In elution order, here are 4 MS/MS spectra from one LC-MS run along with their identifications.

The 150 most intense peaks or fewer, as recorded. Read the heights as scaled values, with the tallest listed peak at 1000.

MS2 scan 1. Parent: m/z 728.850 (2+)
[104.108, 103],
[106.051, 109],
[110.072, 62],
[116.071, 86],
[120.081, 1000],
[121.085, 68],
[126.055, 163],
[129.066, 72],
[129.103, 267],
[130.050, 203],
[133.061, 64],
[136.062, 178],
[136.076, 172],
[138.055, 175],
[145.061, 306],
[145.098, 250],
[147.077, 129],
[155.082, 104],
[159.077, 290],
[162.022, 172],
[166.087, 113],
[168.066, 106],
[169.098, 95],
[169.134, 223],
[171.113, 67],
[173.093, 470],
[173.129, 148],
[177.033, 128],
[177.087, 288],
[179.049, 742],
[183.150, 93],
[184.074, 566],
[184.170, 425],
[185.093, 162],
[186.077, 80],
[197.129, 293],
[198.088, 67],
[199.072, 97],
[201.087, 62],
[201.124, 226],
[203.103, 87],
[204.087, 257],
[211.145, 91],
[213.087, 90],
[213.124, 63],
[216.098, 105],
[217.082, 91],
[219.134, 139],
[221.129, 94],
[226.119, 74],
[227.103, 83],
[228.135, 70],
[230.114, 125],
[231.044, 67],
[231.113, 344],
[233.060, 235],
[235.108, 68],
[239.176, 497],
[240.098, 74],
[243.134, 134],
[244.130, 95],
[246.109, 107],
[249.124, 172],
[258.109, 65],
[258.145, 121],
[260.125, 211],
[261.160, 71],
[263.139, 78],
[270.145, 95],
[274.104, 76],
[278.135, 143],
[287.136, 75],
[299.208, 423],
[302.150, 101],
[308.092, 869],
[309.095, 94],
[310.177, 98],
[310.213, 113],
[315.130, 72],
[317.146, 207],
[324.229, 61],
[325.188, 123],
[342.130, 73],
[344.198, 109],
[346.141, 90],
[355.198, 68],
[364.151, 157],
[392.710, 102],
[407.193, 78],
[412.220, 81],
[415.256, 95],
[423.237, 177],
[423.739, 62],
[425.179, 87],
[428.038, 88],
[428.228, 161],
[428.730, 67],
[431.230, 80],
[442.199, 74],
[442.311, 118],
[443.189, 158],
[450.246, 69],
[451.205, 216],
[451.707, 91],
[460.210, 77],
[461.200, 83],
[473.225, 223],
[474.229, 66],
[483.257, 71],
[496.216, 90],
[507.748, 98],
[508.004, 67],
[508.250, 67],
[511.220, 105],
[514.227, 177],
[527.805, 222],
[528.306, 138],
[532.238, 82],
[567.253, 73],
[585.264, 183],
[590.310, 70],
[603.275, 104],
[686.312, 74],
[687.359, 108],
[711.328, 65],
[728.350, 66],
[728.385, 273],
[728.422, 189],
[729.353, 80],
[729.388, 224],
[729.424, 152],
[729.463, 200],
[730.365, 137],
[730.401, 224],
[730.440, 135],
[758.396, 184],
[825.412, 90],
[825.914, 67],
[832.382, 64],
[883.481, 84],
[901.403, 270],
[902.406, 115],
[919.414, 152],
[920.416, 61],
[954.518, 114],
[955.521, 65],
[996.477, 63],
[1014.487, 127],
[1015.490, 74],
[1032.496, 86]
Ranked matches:
#1 TGSSGAAATQSLFTAS (99%)
Calculated mass: 1455.6842 Da | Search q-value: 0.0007 | Neutral mass: 1455.685 Da | Order not shown by the fragments: T1-G2, S4-A6, T9-Q10
Annotation: 106.051 [y1], 177.087 [y2], 278.135 [y3], 159.077 [b2], 246.109 [b3], 461.200 [b6], 532.238 [b7], 603.275 [b8], 832.382 [b10], 919.414 [b11], 1032.496 [b12], 260.125 [y3-H2O], 407.193 [y4-H2O], 315.130 [b4-H2O], 443.189 [b6-H2O], 514.227 [b7-H2O], 585.264 [b8-H2O], 686.312 [b9-H2O], 901.403 [b11-H2O], 1014.487 [b12-H2O], 198.088 [internal SGA-H2O], 216.098 [internal SGA], 226.119 [internal AAT-H2O], 244.130 [internal AAT], 287.136 [internal SGAA], 317.146 [internal TQS], 120.081 [imm. F], 121.085 [imm. F isotope], 902.406 [b11-H2O isotope], 920.416 [b11 isotope], 1015.490 [b12-H2O isotope]

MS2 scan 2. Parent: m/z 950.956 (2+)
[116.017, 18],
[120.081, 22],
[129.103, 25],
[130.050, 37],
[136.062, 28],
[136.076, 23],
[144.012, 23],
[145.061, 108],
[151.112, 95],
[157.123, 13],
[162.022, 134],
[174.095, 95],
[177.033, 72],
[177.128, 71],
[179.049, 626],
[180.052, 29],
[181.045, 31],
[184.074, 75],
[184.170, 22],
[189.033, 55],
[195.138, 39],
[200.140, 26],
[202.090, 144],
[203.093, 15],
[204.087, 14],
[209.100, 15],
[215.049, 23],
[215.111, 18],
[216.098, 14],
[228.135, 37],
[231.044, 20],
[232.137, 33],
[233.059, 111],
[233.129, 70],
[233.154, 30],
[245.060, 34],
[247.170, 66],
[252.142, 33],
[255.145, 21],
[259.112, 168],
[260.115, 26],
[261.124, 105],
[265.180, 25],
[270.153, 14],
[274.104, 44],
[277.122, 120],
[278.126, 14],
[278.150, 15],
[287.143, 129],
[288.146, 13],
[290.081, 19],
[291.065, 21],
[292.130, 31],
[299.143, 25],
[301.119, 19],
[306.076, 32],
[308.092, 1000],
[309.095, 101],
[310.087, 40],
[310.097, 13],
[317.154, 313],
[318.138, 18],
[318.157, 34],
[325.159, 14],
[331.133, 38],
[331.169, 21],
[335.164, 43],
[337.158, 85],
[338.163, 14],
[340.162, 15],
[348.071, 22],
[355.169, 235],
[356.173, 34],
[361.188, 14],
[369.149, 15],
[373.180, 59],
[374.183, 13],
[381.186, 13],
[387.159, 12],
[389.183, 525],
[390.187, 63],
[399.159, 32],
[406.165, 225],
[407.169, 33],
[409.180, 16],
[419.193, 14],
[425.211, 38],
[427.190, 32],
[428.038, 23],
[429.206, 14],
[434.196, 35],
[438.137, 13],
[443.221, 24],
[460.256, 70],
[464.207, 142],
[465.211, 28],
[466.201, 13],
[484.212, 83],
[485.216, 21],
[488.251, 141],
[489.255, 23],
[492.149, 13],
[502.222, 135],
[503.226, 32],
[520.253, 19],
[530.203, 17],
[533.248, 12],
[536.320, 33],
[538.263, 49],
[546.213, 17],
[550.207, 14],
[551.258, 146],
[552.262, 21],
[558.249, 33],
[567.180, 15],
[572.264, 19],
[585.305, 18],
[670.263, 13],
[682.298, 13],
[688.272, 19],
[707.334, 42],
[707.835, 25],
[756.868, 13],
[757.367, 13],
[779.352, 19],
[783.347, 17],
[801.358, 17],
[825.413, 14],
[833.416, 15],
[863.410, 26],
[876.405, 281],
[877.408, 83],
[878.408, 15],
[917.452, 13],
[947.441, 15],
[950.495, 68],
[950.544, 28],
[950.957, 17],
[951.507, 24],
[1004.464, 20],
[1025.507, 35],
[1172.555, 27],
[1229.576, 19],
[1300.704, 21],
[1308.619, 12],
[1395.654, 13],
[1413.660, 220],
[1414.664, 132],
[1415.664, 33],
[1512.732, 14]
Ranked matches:
#1 PYQVPSGPAGAPPMPGGPHS (99%)
Calculated mass: 1899.8938 Da | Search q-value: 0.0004 | Neutral mass: 1899.897 Da | Order not shown by the fragments: P1-Y2, P8-A9, P15-G17, P18-S20
Annotation: 340.162 [y3], 551.258 [y6], 682.298 [y7], 779.352 [y8], 876.405 [y9], 947.441 [y10], 1004.464 [y11], 1172.555 [y13], 1229.576 [y14], 1413.660 [y16], 707.334 [y16++], 1512.732 [y17], 756.868 [y17++], 261.124 [b2], 389.183 [b3], 488.251 [b4], 585.305 [b5], 1025.507 [b11], 533.248 [y6-H2O], 1395.654 [y16-H2O], 233.129 [a2], 361.188 [a3], 460.256 [a4], 950.957 [precursor++], 136.076 [imm. Y], 390.187 [b3 isotope], 489.255 [b4 isotope], 552.262 [y6 isotope], 707.835 [y16++ isotope], 757.367 [y17++ isotope], 877.408 [y9 isotope], 878.408 [y9 2nd isotope], 1414.664 [y16 isotope], 1415.664 [y16 2nd isotope]

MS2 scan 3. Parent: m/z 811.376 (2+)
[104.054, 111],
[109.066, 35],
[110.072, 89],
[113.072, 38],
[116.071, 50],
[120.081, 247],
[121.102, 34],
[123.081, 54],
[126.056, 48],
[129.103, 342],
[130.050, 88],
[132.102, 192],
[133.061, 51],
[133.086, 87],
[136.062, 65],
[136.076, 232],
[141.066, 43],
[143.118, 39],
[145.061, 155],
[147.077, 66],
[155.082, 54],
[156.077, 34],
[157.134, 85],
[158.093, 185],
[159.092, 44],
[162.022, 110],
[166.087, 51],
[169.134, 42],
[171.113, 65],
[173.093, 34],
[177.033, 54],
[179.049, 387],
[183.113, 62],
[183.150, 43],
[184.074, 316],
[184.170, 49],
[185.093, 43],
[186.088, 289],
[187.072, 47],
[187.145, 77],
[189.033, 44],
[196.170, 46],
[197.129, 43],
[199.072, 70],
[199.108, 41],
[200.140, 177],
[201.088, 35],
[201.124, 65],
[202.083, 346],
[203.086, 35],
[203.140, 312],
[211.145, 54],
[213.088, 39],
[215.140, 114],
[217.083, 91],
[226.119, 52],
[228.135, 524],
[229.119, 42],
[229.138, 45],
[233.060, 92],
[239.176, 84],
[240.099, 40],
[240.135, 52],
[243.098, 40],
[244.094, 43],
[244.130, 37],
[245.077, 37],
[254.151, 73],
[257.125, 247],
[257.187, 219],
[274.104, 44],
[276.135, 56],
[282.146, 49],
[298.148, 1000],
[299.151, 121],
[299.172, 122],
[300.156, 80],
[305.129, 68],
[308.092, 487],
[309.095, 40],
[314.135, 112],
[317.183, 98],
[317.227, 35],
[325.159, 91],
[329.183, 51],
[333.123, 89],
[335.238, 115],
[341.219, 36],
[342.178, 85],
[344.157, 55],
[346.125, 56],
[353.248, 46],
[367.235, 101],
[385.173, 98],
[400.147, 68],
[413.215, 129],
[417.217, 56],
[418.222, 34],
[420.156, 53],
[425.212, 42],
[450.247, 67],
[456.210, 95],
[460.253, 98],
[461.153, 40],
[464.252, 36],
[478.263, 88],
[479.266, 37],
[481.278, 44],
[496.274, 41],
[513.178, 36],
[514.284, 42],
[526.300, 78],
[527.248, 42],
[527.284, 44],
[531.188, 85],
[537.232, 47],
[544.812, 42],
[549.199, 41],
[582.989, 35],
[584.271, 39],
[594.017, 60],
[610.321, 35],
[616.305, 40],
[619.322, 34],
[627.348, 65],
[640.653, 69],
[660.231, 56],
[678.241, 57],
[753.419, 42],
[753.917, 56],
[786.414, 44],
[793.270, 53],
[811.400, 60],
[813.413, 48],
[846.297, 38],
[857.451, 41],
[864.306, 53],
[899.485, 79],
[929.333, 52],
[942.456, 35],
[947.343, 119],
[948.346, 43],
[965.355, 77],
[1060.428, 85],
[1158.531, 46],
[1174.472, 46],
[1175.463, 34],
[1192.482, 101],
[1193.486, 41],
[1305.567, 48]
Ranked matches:
#1 SGGMSEEDATLNLNAI (99%)
Calculated mass: 1620.7301 Da | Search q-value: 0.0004 | Neutral mass: 1620.737 Da | Order not shown by the fragments: S1-G2, L11-N12
Annotation: 132.102 [y1], 203.140 [y2], 317.183 [y3], 145.061 [b2], 202.083 [b3], 333.123 [b4], 420.156 [b5], 549.199 [b6], 678.241 [b7], 793.270 [b8], 864.306 [b9], 965.355 [b10], 1192.482 [b12], 1305.567 [b13], 299.172 [y3-H2O], 527.284 [y5-NH3], 184.074 [b3-H2O], 531.188 [b6-H2O], 660.231 [b7-H2O], 846.297 [b9-H2O], 947.343 [b10-H2O], 1060.428 [b11-H2O], 1174.472 [b12-H2O], 305.129 [a4], 329.183 [internal TLN], 341.219 [internal LNL], 342.178 [internal NLN], 346.125 [internal SEE], 413.215 [internal NLNA], 461.153 [internal SEED], 104.054 [imm. M], 203.086 [b3 isotope], 948.346 [b10-H2O isotope], 1193.486 [b12 isotope]

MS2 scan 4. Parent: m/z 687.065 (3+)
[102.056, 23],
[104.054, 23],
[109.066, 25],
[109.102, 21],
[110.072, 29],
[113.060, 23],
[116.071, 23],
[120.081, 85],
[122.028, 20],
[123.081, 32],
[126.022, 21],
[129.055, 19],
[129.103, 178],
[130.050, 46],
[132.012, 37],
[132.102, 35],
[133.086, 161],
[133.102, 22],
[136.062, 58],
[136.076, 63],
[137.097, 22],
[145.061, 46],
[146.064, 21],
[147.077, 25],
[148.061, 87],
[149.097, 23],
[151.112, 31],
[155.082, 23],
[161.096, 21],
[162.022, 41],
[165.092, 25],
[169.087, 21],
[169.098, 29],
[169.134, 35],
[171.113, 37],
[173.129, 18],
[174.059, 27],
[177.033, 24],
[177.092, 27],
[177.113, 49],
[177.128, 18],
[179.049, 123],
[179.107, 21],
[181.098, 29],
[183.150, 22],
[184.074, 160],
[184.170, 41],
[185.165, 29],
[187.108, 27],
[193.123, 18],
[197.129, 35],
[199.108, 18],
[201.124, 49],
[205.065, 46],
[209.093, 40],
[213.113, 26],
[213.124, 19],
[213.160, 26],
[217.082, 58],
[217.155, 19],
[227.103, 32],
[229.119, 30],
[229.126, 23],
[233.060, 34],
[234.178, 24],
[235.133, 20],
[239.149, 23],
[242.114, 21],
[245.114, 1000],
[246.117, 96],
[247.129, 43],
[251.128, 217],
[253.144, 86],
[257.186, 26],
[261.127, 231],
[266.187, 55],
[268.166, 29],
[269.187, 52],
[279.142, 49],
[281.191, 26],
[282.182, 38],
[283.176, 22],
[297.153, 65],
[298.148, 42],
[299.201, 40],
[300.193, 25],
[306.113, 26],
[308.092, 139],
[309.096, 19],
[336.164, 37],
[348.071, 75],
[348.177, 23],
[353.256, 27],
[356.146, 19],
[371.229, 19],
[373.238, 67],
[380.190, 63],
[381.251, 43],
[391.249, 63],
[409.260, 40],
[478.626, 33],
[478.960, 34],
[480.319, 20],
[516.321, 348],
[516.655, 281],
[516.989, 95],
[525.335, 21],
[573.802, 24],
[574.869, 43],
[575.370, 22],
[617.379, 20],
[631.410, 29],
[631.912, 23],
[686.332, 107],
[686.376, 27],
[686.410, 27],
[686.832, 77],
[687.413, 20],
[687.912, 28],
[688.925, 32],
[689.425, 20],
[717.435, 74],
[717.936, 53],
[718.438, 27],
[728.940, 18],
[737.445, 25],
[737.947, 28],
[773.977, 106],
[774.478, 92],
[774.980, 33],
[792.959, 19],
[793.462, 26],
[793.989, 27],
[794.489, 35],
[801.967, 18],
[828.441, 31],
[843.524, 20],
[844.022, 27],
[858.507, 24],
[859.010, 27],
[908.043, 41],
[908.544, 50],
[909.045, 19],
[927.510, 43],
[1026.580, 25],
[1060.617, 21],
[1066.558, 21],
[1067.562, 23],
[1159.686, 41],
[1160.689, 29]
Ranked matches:
#1 VPALVHKDTVVKSVIVEPE (99%)
Calculated mass: 2058.1725 Da | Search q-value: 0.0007 | Neutral mass: 2058.173 Da | Order not shown by the fragments: V1-P2, D8-V10, K12-V14
Annotation: 148.061 [y1], 245.114 [y2], 197.129 [b2], 268.166 [b3], 381.251 [b4], 480.319 [b5], 617.379 [b6], 373.238 [b7++], 1060.617 [b10], 1159.686 [b11], 737.445 [b14++], 793.989 [b15++], 843.524 [b16++], 908.043 [b17++], 130.050 [y1-H2O], 227.103 [y2-H2O], 356.146 [y3-H2O], 169.134 [a2], 353.256 [a4], 282.182 [internal PAL], 300.193 [internal TVV], 102.056 [imm. E], 110.072 [imm. H], 246.117 [y2 isotope], 737.947 [b14++ isotope], 794.489 [b15++ isotope], 844.022 [b16++ isotope], 908.544 [b17++ isotope], 909.045 [b17++ 2nd isotope], 1160.689 [b11 isotope]

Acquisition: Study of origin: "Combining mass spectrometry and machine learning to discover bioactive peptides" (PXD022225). Species of origin: Mus musculus. Peptidome map of seven metabolically active mouse tissues (liver, muscle, ileum, brain, pancreas, epididymal and subcutaneous fat) from four diabetes-research mouse groups: leptin receptor-deficient db/db versus db/+ on C57BL/KS, and C57BL/6J on low-fat versus high-fat diet, with 12 animals per group. The data were used to train a machine learning model that ranks candidate bioactive peptides, some of which were then tested for function. Heat-stabilized tissue extracted with 0.5% acetic acid or 6 M urea, 10 kDa MWCO filtration, C8 StageTips, no reduction/alkylation; nano-LC C18 160 min gradient on Q Exactive/QE HF, top6 HCD DDA. No digest: the peptides were measured without adding a protease. Fragmentation type: HCD.